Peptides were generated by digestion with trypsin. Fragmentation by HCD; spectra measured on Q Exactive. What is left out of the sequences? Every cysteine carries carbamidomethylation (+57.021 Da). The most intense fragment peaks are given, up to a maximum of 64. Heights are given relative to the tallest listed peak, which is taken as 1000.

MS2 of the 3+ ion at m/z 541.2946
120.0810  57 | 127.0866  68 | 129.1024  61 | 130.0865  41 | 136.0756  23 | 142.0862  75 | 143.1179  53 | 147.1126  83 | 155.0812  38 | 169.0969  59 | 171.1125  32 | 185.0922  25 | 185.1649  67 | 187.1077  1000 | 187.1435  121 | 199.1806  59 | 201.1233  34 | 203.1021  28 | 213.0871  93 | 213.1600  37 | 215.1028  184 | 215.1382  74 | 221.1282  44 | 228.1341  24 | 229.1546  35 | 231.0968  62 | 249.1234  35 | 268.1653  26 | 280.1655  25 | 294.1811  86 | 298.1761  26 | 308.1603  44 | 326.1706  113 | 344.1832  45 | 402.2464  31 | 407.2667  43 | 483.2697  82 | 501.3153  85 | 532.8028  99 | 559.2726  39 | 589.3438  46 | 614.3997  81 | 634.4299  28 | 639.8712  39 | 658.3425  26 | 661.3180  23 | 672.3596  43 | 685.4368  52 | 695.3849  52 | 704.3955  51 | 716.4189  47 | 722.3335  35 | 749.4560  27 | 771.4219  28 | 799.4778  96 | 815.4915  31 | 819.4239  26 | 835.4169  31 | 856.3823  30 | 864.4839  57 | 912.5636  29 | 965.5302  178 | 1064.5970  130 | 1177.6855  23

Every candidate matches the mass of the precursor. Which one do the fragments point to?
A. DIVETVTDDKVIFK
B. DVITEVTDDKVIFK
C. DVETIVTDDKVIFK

Candidate C: DVETIVTDDKVIFK.

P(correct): 99%
Identified fragments:
  120.0810 immonium F
  129.1024 y1-H2O
  130.0865 y1-NH3
  147.1126 y1
  185.1649 internal-IV-CO
  187.1077 a2
  187.1435 internal-TI-CO
  201.1233 internal-VT
  203.1021 internal-ET-CO
  213.0871 internal-ET-H2O
  213.1600 internal-IV
  215.1028 b2
  215.1382 internal-TI
  231.0968 internal-ET
  294.1811 y2
  326.1706 internal-ETI-H2O
  344.1832 internal-ETI
  407.2667 y3
  483.2697 y8^2
  532.8028 y9^2
  589.3438 y10^2
  634.4299 y5
  639.8712 y11^2
  695.3849 y12-H2O^2
  704.3955 y12^2
  749.4560 y6
  864.4839 y7
  965.5302 y8
  1064.5970 y9
  1177.6855 y10